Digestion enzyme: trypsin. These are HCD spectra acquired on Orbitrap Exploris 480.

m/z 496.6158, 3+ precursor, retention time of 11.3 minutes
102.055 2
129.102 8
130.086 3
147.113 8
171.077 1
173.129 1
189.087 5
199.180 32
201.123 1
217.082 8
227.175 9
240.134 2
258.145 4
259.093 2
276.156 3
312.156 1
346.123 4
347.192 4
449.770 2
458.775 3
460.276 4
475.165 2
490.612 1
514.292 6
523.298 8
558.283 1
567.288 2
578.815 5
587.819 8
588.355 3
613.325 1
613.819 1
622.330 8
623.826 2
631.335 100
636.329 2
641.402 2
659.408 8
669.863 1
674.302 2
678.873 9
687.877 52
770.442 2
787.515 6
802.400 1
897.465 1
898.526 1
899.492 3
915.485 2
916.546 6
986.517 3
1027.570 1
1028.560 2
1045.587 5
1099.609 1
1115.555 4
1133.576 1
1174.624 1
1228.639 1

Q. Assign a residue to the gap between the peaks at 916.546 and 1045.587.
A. Taking the difference yields 129.041, in agreement with glutamate (E), residue mass 129.043.

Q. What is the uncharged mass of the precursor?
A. Subtract 1.00728 from the m/z and multiply the result by 3: 1486.826 Da.

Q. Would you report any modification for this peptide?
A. No, nothing to report.

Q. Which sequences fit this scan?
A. ILSEEEKAKLAEK
Match confidence: 0.99

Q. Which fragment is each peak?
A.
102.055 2 imm. E
129.102 8 y1-H2O
130.086 3 y1-NH3
147.113 8 y1
171.077 1 n/a
173.129 1 int(LS-CO)
189.087 5 int(SE-CO)
199.180 32 a2
201.123 1 int(LS)
217.082 8 int(SE)
227.175 9 b2
240.134 2 n/a
258.145 4 y2-H2O
259.093 2 int(EE)
276.156 3 y2
312.156 1 n/a
346.123 4 int(SEE)
347.192 4 y3
449.770 2 y8-H2O++
458.775 3 y8++
460.276 4 y4
475.165 2 int(SEEE)
490.612 1 p-H2O+++
514.292 6 y9-H2O++
523.298 8 y9++
558.283 1 n/a
567.288 2 n/a
578.815 5 y10-H2O++
587.819 8 y10++
588.355 3 n/a
613.325 1 n/a
613.819 1 n/a
622.330 8 y11-H2O++
623.826 2 n/a
631.335 100 y11++
636.329 2 n/a
641.402 2 y6-H2O
659.408 8 y6
669.863 1 n/a
674.302 2 n/a
678.873 9 y12-H2O++
687.877 52 y12++
770.442 2 n/a
787.515 6 n/a
802.400 1 n/a
897.465 1 n/a
898.526 1 n/a
899.492 3 n/a
915.485 2 n/a
916.546 6 y8
986.517 3 n/a
1027.570 1 y9-H2O
1028.560 2 b9
1045.587 5 y9
1099.609 1 n/a
1115.555 4 n/a
1133.576 1 n/a
1174.624 1 y10
1228.639 1 n/a